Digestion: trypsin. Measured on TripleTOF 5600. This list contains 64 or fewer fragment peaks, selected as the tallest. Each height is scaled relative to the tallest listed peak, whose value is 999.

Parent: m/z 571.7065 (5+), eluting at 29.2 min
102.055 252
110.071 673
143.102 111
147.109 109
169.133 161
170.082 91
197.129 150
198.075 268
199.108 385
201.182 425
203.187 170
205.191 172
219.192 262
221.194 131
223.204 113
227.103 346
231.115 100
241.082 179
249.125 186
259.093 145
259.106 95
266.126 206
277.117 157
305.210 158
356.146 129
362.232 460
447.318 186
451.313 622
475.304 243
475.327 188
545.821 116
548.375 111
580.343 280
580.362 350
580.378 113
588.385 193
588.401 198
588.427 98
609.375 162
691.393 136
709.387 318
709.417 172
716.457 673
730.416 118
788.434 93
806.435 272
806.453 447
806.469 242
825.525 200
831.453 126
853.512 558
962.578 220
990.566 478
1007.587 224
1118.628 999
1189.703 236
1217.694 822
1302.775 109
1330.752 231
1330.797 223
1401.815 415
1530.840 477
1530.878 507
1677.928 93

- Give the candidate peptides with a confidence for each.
  (+304.21)-GILQHHQVIAEFEEIPEEK(+304.21)
Confidence: 0.99
Runners-up: -

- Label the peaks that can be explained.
  m/z 1118.628: b7
m/z 1217.694: b8
m/z 110.071: H immonium
m/z 716.457: b4
m/z 451.313: y1
m/z 853.512: b5
m/z 1530.878: b11
m/z 990.566: b6
m/z 362.232: b1
m/z 806.453: y4
m/z 1401.815: b10
m/z 199.108: int(PE-CO)
m/z 580.362: y2
m/z 227.103: int(PE)
m/z 102.055: E immonium
m/z 1189.703: a8
m/z 1330.797: b9
m/z 962.578: a6
m/z 266.126: int(QH)
m/z 825.525: a5
m/z 588.401: b3
m/z 475.327: b2
m/z 249.125: int(EF-CO)
m/z 447.318: a2
m/z 241.082: int(EE-H2O)
m/z 709.417: y3
m/z 305.210: whole tag
m/z 277.117: int(EF)
m/z 259.093: int(EE)
m/z 691.393: y3-H2O
m/z 356.146: int(PEE)
m/z 1302.775: a9
m/z 259.106: int(EF-H2O)
m/z 788.434: y4-H2O
m/z 1677.928: b12

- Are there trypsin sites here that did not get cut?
  None.